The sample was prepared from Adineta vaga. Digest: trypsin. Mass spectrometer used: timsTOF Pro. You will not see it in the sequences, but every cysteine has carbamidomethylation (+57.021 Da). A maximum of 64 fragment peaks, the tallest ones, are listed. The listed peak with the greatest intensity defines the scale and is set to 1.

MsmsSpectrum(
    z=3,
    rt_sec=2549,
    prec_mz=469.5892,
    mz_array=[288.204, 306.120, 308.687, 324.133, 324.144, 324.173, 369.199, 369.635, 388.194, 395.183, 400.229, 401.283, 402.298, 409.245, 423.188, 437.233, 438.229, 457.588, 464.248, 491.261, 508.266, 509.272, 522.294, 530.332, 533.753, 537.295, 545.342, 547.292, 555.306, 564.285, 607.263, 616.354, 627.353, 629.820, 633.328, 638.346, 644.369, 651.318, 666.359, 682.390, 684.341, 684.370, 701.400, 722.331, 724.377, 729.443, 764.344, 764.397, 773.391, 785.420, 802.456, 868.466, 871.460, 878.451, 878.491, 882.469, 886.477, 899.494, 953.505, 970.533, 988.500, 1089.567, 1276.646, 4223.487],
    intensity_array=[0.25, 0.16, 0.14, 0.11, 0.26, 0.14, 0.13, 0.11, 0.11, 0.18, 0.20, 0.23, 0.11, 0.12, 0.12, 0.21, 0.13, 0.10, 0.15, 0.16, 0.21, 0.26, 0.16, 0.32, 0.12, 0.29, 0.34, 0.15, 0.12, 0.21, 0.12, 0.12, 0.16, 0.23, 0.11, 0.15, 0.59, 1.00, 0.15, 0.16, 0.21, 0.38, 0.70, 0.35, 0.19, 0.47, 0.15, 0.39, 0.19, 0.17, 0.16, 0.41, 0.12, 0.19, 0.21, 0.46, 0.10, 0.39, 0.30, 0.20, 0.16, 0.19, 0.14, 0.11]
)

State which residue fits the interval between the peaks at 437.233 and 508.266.
The gap amounts to 71.033; the matching residue is alanine (A) at residue mass 71.037.

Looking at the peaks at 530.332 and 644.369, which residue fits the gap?
Observed difference: 114.037. Matching residue: asparagine (N). Residue mass: 114.043.

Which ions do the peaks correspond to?
m/z 288.204: y2
m/z 401.283: y3
m/z 530.332: y4
m/z 644.369: y5
m/z 701.400: y6
m/z 802.456: y7
m/z 899.494: y8
m/z 970.533: y9
m/z 437.233: b3
m/z 508.266: b4
m/z 627.353: y5-17
m/z 684.370: y6-17
m/z 785.420: y7-17
m/z 882.469: y8-17
m/z 953.505: y9-17
m/z 1089.567: y10-18
m/z 1276.646: y11-17
m/z 638.346: y11-18(2+)
m/z 395.183: int WHA

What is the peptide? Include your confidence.
IWHAPTGNELLR
Confidence: 0.99

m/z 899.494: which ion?
m/z 899.494 = y8; the last 8 residues (PTGNELLR), charge 1+.